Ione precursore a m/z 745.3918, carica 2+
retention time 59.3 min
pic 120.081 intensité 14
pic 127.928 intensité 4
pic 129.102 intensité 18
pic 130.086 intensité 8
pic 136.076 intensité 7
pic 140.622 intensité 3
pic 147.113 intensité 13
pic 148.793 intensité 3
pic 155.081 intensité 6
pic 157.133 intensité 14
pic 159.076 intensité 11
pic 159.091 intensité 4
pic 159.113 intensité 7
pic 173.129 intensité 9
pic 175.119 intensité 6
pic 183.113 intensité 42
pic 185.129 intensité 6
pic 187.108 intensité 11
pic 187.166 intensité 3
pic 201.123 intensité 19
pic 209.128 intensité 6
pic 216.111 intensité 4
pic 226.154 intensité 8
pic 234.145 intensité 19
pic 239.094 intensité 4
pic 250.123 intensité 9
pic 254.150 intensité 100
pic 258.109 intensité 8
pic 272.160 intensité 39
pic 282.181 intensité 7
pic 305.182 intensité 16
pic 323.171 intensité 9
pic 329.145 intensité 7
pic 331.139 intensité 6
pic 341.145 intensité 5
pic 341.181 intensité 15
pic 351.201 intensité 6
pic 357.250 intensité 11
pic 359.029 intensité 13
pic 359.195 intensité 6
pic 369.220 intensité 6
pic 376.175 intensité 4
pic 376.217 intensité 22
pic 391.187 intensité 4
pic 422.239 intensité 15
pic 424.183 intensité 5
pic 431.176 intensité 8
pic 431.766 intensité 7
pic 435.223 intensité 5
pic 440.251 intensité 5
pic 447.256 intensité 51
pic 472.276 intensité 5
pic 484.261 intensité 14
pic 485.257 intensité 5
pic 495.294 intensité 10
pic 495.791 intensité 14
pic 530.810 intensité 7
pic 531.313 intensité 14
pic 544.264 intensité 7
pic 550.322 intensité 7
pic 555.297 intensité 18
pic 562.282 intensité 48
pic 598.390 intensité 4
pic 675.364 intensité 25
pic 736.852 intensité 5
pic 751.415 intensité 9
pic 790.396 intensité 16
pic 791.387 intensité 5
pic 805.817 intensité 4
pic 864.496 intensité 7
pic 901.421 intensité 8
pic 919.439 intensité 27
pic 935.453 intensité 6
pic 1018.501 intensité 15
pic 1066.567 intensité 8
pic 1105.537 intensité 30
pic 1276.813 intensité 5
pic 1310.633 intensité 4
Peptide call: LSALSVEDIN[+0.9840]AAASK
Confidence: firm
Theoretical neutral mass: 1488.7672 Da; Precursor mass error: +1.3 ppm; Share of listed intensity explained: 63%; Backbone bonds with an ion: 13 of 14; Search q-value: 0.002; Organism: Echinicola pacifica; Neutral mass: 1488.769 Da; Residues whose order the peaks leave open: L1-S2
Identified fragments:
- y1 +K, 147.113
- y2 +S, 234.145
- y3 +A, 305.182
- y4 +A, 376.217
- y5 +A, 447.256
- y6 +N[+0.9840], 562.282
- y7 +I, 675.364
- y8 +D, 790.396
- y9 +E, 919.439
- y10 +V, 1018.501
- y11 +S, 1105.537
- b2 +LS, 201.123
- b3 +A, 272.160
- b5 +LS, 472.276
- y1-H2O, 129.102
- y1-NH3, 130.086
- y4-NH3, 359.195
- y9-H2O, 901.421
- b2-H2O, 183.113
- b3-H2O, 254.150
- a2, 173.129
- internal AL-CO, 157.133
- internal SA, 159.076
- internal SV-CO, 159.113
- internal AL, 185.129
- internal SV, 187.108
- internal N[+0.9840]AA, 258.109
- internal N[+0.9840]AAA, 329.145
- internal SVED, 431.176

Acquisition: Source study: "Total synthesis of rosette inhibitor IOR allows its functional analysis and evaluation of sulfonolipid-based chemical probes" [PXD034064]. The protease used was trypsin.